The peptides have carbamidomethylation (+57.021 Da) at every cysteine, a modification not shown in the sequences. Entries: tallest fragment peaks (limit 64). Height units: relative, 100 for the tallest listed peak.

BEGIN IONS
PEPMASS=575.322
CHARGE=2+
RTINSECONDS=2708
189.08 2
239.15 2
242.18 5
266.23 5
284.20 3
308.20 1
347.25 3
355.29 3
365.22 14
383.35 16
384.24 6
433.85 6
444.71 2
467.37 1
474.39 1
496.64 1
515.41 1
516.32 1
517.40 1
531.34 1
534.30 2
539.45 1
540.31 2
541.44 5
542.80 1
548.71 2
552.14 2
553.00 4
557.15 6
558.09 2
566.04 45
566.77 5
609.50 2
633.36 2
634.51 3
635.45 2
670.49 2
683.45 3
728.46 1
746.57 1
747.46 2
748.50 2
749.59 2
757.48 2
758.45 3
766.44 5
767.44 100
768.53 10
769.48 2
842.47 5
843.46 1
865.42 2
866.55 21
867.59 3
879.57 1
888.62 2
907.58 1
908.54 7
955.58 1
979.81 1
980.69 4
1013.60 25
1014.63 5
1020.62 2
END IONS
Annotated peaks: 242.18 y2 +GR[Label:13C(6)15N(4)] | 541.44 y5 +GIE | 670.49 y6 +E | 767.44 y7 +P | 866.55 y8 +V | 433.85 y8^2 | 1013.60 y9 +F | 284.20 b2 +K[Label:13C(6)15N(2)]F | 383.35 b3 +V | 908.54 b8 | 266.23 b2-H2O | 365.22 b3-H2O | 355.29 a3 | 566.04 prec-H2O^2 | 768.53 y7+i | 867.59 y8+i | 1014.63 y9+i
Top candidate: K[Label:13C(6)15N(2)]FVPEGIEGR[Label:13C(6)15N(4)] (99%)
Monoisotopic mass: 1148.6309 Da
Backbone bonds with an ion: 6 of 9
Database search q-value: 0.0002
Protein: Inosine-5'-monophosphate dehydrogenase (guaB, P65169)
Location: 413-422
Observed mass: 1148.629 Da

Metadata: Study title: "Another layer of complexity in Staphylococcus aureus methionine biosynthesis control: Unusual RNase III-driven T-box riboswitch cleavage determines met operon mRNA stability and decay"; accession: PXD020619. Sample from Staphylococcus aureus subsp. aureus str. Newman. Digestion: trypsin. Precursor fragmentation: CID. MS2 resolution: low (0.5 m/z tolerance).